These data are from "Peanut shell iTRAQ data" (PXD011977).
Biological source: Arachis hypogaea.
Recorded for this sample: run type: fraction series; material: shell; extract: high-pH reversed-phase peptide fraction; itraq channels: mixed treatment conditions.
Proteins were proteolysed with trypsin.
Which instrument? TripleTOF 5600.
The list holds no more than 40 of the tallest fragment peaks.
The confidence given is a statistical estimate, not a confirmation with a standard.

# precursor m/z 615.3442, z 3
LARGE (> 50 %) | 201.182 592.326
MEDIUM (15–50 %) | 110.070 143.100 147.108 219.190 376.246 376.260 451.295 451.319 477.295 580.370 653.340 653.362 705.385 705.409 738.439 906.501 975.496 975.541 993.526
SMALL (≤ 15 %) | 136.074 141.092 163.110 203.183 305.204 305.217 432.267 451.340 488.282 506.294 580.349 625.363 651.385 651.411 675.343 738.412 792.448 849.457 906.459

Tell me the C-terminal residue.
K, lysine.

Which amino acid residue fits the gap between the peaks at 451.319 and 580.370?
Taking the difference yields 129.051, in agreement with glutamate (E), residue mass 129.043.

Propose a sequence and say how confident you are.
[+304.2054]-ATDLSGGSISAEK[+304.2054]
Conf.: 99%

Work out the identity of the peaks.
376.25 [b1] | 451.32 [y1] | 477.30 [b2] | 580.37 [y2] | 592.33 [b3] | 705.41 [b4] | 738.44 [y4] | 792.45 [b5] | 849.46 [b6] | 906.50 [b7] | 975.50 [b8-H2O] | 993.53 [b8]

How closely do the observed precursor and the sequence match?
The error is -2.2 ppm, given a calculated m/z of 615.3456.

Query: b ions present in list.
b1, b2, b3, b4, b5, b6, b7 and b8.

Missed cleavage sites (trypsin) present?
None.

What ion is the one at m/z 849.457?
The ion observed at m/z 849.457 is b6. It represents the first 6 residues (ATDLSG), charge 1+.